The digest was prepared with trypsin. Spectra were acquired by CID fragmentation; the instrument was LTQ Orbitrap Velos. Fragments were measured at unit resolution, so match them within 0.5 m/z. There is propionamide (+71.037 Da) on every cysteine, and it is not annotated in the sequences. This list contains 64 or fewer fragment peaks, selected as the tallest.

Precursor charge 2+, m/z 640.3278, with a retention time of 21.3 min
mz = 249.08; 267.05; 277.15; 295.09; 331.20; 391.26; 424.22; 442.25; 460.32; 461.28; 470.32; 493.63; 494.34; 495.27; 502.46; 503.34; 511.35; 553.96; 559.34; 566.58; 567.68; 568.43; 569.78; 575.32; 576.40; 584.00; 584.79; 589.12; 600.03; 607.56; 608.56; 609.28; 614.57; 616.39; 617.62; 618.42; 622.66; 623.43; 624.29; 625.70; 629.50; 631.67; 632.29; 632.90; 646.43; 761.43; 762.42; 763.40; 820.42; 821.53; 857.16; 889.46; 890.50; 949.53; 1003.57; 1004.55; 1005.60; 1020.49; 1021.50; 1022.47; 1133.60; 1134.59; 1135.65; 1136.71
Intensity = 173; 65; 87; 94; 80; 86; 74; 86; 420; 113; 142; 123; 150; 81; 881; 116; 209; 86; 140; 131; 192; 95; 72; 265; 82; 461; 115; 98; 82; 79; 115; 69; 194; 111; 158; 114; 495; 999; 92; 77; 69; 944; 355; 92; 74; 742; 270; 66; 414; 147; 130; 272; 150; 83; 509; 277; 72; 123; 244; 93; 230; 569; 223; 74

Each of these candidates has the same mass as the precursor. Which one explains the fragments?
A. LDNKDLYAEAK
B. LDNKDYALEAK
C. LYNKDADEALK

The answer is C, LYNKDADEALK. b and y ion matches: 3 for A, 5 for B and 16 for C.

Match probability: 0.99
Assigned peaks:
b2: 277.15
y3: 331.20
b3: 391.26
y4: 460.32
y4 iso1: 461.28
y9++: 502.46
y5: 575.32
y5 iso1: 576.40
y10++: 584.00
b5-H2O: 616.39
precursor-H2O++: 631.67
precursor-NH3++: 632.29
y6: 646.43
y7: 761.43
y7 iso1: 762.42
b7: 820.42
b7 iso1: 821.53
y8: 889.46
y8 iso1: 890.50
b8: 949.53
y9: 1003.57
y9 iso1: 1004.55
b9: 1020.49
b10: 1133.60